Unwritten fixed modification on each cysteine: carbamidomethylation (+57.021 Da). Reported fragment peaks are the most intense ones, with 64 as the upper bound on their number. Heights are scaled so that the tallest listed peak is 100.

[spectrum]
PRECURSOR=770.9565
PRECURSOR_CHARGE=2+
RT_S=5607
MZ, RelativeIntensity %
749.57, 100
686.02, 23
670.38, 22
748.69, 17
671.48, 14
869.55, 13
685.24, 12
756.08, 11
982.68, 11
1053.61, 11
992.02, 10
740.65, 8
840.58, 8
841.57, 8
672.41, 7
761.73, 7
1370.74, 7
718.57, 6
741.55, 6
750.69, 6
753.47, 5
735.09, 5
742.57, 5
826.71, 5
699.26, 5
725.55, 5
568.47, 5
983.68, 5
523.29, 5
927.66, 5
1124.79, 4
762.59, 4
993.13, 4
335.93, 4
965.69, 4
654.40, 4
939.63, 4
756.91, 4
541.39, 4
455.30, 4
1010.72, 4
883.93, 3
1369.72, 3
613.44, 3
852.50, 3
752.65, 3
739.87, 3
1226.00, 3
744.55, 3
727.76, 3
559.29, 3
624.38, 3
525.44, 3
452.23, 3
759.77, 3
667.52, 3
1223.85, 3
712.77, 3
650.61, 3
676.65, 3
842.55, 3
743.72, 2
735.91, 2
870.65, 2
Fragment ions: {"455.30": "y3+", "541.39": "b6-H2O+", "559.29": "b6+", "568.47": "y4+", "654.40": "b7-H2O+", "667.52": "y5+", "670.38": "y12++", "852.50": "y7-NH3+", "869.55": "y7+", "870.65": "y7+ isotope", "965.69": "y8-NH3+", "982.68": "y8+", "983.68": "y8+ isotope", "1053.61": "y9+", "1124.79": "y10+", "1223.85": "b12+"}
Match: TTLTAAITTVLHK[Carbamyl]K, probability 80%; alternatively TTLTAAITTVLHKK[Carbamyl], probability 10%
Observed mass: 1539.898 Da

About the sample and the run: The specimen is from Bacillus subtilis subsp. subtilis str. 168. The sample: strain: 168 trp+; material: cells; extract: Lys-C digest; method: LTQ Orbitrap Elite, CID. Which fragmentation method? CID. Fragment m/z values are accurate only to about 0.5.